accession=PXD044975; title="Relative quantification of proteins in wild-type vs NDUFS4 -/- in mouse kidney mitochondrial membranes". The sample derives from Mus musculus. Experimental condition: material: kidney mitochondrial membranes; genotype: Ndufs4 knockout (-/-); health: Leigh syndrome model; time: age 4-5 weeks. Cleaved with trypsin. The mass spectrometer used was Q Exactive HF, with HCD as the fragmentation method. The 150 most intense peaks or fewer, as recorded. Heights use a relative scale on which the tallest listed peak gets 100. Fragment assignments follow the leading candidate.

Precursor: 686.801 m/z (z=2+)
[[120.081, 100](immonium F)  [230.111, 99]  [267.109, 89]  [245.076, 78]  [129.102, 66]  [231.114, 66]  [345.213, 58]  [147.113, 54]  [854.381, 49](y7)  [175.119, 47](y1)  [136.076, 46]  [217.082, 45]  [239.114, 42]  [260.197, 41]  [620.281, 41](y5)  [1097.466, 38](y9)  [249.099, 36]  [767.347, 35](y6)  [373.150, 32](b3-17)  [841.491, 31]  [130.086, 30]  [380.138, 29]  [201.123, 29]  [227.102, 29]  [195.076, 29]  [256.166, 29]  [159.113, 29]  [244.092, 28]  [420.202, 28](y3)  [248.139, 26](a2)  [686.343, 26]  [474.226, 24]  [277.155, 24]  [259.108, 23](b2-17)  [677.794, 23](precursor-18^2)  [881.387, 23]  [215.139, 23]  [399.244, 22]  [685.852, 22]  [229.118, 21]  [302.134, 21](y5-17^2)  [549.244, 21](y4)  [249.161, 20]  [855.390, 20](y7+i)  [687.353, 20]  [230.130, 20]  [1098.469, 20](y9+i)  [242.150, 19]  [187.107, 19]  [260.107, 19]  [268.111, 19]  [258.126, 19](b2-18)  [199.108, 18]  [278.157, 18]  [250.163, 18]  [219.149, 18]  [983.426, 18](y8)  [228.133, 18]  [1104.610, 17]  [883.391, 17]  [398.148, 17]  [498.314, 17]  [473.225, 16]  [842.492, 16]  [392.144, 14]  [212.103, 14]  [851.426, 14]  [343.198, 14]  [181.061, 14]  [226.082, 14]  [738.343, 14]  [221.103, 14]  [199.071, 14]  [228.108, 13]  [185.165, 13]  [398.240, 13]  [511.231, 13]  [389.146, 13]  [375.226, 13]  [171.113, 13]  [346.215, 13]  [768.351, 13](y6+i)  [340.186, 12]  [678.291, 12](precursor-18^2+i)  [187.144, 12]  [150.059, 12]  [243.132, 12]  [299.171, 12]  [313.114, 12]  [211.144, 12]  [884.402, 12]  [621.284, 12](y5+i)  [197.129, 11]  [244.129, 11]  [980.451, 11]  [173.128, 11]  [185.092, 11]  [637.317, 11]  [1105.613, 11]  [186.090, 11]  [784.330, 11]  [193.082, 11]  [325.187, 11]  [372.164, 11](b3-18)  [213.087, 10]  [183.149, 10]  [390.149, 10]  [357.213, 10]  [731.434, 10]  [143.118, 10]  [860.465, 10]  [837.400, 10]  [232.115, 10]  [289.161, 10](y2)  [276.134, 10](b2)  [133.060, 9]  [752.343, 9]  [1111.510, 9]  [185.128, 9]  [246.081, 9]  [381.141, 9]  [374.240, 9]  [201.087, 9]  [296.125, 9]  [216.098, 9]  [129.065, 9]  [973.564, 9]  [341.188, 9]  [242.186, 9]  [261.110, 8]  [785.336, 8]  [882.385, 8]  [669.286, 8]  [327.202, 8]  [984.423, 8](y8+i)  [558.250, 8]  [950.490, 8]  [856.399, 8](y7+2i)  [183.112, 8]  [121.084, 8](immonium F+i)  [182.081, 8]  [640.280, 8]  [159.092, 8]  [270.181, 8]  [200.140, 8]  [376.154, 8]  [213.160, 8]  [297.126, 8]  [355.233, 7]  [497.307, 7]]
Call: QFNESFAEMNR (prob. 99%)
Modifications: none | Share of listed intensity explained: 22% | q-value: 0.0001 | Protein: Cytochrome c oxidase subunit 4 isoform 1, mitochondrial (Cox4i1, P19783) | Taxon: Mus musculus | Peptide ends: one end was not made by the enzyme | Residues the ladder does not order: Q1-F2